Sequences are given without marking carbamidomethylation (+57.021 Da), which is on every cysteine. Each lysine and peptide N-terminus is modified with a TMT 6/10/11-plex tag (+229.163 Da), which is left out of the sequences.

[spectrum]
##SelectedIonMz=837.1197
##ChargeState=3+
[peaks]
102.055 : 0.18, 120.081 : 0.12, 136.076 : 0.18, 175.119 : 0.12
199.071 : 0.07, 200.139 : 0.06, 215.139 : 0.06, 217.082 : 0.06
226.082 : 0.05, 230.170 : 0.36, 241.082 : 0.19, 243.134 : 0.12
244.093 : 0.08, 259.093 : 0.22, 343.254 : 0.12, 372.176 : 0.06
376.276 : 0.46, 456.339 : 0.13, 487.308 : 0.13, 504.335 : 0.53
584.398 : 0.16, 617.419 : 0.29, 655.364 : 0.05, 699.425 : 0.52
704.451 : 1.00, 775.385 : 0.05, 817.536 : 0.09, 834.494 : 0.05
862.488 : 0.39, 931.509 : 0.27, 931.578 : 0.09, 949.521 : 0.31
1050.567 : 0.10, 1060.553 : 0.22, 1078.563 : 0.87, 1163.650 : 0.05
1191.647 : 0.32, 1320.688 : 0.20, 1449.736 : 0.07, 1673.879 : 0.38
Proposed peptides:
#1 LLQDYSELEEENISLQK (0.99)
Precursor mass error: +0.3 ppm; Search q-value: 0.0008; Protein match: Protein bicaudal D homolog 2 (BICD2, Q8TD16); Position in protein: 177-193; Protein's organism: Homo sapiens; Order not fixed by the main ion series: none
What each peak is: 102.055 [E immonium] | 136.076 [Y immonium] | 199.071 [int(SE-H2O)] | 215.139 [int(EL-CO)] | 217.082 [int(SE)] | 230.170 [whole tag] | 241.082 [int(EE-H2O)] | 243.134 [int(EL)] | 244.093 [int(QD)] | 259.093 [int(EE)] | 343.254 [b1] | 372.176 [int(ELE)] | 376.276 [y1] | 456.339 [b2] | 487.308 [y2-NH3] | 504.335 [y2] | 584.398 [b3] | 617.419 [y3] | 699.425 [b4] | 704.451 [y4] | 817.536 [y5] | 834.494 [a5] | 862.488 [b5] | 931.509 [b6-H2O] | 931.578 [y6] | 949.521 [b6] | 1050.567 [a7] | 1060.553 [b7-H2O] | 1078.563 [b7] | 1163.650 [a8] | 1191.647 [b8] | 1320.688 [b9] | 1449.736 [b10]

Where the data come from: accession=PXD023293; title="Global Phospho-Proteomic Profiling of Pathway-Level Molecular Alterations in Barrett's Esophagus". Sample organism: Homo sapiens. Recorded for this sample: material: esophageal biopsy; multiplexed: Barrett's esophagus, paired adjacent normal and non-Barrett's control biopsies. Digest: trypsin. Mass spectrometer used: Q Exactive HF-X. Peaks come from MaxQuant's processed lists, in which most multiply charged fragments are given as 1+.